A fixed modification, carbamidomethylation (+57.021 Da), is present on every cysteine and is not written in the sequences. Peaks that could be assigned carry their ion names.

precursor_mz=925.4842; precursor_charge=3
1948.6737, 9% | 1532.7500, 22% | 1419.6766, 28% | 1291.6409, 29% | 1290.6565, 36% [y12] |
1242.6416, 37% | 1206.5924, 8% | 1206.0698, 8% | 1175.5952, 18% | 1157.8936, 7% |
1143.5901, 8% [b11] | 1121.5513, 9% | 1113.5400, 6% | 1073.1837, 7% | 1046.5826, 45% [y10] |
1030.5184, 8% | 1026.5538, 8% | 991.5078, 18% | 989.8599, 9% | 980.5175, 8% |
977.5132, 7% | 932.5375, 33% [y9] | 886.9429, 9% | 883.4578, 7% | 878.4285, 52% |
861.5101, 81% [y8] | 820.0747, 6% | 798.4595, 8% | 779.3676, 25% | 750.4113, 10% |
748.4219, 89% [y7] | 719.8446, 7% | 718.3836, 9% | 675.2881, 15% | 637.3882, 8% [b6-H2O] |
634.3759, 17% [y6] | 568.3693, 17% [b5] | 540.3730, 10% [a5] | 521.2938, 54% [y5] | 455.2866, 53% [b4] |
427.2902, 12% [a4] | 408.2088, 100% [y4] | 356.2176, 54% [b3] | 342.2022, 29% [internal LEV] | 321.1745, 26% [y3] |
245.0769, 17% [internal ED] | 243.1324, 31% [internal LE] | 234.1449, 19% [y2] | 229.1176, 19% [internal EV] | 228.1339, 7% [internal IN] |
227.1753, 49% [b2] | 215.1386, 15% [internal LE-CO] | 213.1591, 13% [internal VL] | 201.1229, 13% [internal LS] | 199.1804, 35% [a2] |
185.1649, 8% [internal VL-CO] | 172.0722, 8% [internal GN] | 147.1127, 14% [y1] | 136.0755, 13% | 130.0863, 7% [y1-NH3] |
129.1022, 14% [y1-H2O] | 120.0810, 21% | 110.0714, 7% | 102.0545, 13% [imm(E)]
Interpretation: ILEVLSTSEGNVLEDENAINILSSSK
Confidence: 99%
Modified residues: none
Precursor error: +2.7 ppm
Intensity explained: 69%
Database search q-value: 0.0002
Measured neutral mass: 2773.431 Da

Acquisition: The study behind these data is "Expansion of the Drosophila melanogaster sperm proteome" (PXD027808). The sample comes from Drosophila melanogaster. Proteomic analysis of sperm isolated from seminal vesicles of Drosophila melanogaster males to expand the sperm proteome. Sperm came from 7-day-old virgin and mated males, about 300 males pooled per replicate, with two biological replicates per condition planned. Experimental condition: strain: w1118; material: sperm from seminal vesicles; time: 7 days old; medium: cornmeal medium. Protein digestion was performed with trypsin. Measured on Q Exactive.